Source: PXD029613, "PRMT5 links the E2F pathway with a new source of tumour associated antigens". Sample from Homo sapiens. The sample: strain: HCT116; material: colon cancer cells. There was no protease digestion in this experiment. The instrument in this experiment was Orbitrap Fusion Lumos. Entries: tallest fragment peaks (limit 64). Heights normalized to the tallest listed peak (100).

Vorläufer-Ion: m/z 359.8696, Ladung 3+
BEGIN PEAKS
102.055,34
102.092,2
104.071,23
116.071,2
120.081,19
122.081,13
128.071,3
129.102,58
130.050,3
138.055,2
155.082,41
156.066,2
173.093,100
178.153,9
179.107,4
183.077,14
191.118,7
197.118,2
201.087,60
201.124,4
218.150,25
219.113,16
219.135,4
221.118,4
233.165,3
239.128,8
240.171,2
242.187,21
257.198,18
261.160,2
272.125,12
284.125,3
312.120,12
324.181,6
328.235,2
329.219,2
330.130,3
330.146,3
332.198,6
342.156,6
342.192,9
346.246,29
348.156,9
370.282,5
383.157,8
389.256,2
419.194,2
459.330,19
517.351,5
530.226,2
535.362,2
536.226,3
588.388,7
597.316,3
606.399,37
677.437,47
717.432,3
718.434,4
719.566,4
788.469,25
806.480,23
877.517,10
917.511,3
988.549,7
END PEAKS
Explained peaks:
* 218.15 = y2 +KA
* 346.25 = y3 +K
* 459.33 = y4 +L
* 606.40 = y5 +F
* 677.44 = y6 +A
* 806.48 = y7 +E
* 877.52 = y8 +A
* 201.09 = b2 +AE
* 272.13 = b3 +A
* 988.55 = b9
* 201.12 = y2-NH3
* 328.24 = y3-H2O
* 329.22 = y3-NH3
* 788.47 = y7-H2O
* 183.08 = b2-H2O
* 383.16 = b4-H2O
* 173.09 = a2
* 191.12 = int AF-CO
* 219.11 = int AF
* 233.17 = int FL-CO
* 242.19 = int LK
* 257.20 = int KK
* 261.16 = int FL
* 312.12 = int EAE-H2O
* 330.13 = int EAE
* 330.15 = int EAF-H2O
* 332.20 = int AFL
* 348.16 = int EAF
* 370.28 = int LKK
* 389.26 = int FLK
* 419.19 = int AEAF
* 517.35 = int FLKK
* 102.06 = E immonium
* 120.08 = F immonium
Sequence: AEAEAFLKKA
P(correct): 99%
Modifications: none
Elemental formula: C49H80N12O15
Precursor mass error: +0.3 ppm
Explained intensity: 71%
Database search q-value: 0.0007
Residues whose order the peaks leave open: A1-E2